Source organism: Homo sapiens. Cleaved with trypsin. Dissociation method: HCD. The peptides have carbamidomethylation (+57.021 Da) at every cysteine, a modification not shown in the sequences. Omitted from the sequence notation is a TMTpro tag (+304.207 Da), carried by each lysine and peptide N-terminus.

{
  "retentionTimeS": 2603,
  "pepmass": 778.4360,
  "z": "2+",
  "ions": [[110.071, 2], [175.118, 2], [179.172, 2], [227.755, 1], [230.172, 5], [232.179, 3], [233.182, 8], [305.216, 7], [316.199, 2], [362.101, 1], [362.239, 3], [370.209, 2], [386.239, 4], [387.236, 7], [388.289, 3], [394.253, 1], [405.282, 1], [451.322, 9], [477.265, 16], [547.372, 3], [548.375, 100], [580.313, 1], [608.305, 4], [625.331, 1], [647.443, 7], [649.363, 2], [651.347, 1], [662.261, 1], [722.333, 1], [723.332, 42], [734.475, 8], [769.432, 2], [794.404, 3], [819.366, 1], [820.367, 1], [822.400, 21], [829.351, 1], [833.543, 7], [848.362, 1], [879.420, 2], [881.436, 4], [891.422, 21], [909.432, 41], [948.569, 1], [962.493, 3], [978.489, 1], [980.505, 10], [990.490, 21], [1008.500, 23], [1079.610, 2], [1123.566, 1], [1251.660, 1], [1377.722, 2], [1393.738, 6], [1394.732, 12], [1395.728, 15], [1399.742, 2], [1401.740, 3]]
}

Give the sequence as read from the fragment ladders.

The precursor at m/z 778.4360, charge 2+, has a neutral mass of 1554.857 Da.

y ladder, read from the C-terminal end, beginning with water plus a proton (19.018):
y1 451.322: +432.304 = K(+304.21)
y2 548.375: +97.053 = P
y3 647.443: +99.068 = V
y4 734.475: +87.032 = S
y5 833.543: +99.068 = V
y6 948.569: +115.026 = D
y7 1079.610: +131.041 = M
What is left from the last y ion to MH+: 476.25 = a gap (could be D + G, after taking off the terminal +304.21, in either order)

Starting from a proton (1.007), the b series reads from the N-terminus:
b1 362.239: +361.232 = G with the terminal +304.21
b2 477.265: +115.026 = D
b3 608.305: +131.040 = M
b4 723.332: +115.027 = D
b5 822.400: +99.068 = V
b6 909.432: +87.032 = S
b7 1008.500: +99.068 = V
Beyond the last b ion, up to the whole peptide (MH+, less water): 529.35 = a gap (could be K(+304.21) + P, in either order)

The matched peptide is GDMDVSVPK, calculated mass 1554.857 Da.

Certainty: 0.99
Fragment annotation:
- 305.216: whole tag
- 362.101: internal DMD
- 362.239: b1
- 451.322: y1
- 477.265: b2
- 548.375: y2
- 580.313: a3
- 608.305: b3
- 647.443: y3
- 723.332: b4
- 734.475: y4
- 769.432: parent-H2O^2
- 794.404: a5
- 822.400: b5
- 833.543: y5
- 881.436: a6
- 891.422: b6-H2O
- 909.432: b6
- 948.569: y6
- 980.505: a7
- 990.490: b7-H2O
- 1008.500: b7
- 1079.610: y7